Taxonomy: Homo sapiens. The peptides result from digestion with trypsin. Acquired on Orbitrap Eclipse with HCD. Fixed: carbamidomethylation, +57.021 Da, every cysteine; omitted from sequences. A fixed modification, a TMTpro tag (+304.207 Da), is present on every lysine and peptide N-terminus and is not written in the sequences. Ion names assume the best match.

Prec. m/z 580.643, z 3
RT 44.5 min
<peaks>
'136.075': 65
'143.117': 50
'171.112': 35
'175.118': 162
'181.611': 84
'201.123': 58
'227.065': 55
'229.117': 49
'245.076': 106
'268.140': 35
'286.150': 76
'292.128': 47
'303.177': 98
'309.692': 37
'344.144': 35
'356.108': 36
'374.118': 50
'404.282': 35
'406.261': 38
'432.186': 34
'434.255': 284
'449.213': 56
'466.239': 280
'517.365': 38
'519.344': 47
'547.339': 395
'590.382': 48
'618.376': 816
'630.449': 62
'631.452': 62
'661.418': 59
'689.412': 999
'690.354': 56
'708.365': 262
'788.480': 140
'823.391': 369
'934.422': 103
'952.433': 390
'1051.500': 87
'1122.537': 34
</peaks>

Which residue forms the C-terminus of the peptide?
That is arginine (R).

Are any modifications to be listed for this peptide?
No modifications to list.

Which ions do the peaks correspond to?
{"b_4": 689.412, "b_3": 618.376, "b_2": 547.339, "y_7": 952.433, "y_6": 823.391, "b_1": 434.255, "y_3": 466.239, "y_5": 708.365, "y_1": 175.118, "b_5": 788.480, "internal ED": 245.076, "y_7-H2O": 934.422, "y_2": 303.177, "y_8": 1051.500, "y_2-NH3": 286.150, "immonium Y": 136.075, "a_4": 661.418, "internal VE-CO": 201.123, "y_3-NH3": 449.213, "y_5-H2O": 690.354, "internal ED-H2O": 227.065, "internal AV-CO": 143.117, "internal EDE": 374.118, "internal VE": 229.117, "a_3": 590.382, "internal YQ": 292.128, "a_2": 519.344, "a_1": 406.261, "internal EDE-H2O": 356.108, "internal AV": 171.112, "internal VED": 344.144, "y_9": 1122.537}

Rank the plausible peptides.
ELAAVEDELYQR - 0.99

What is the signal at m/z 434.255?
For m/z 434.255, the assignment is b_1: the first residue (E), charge 1+.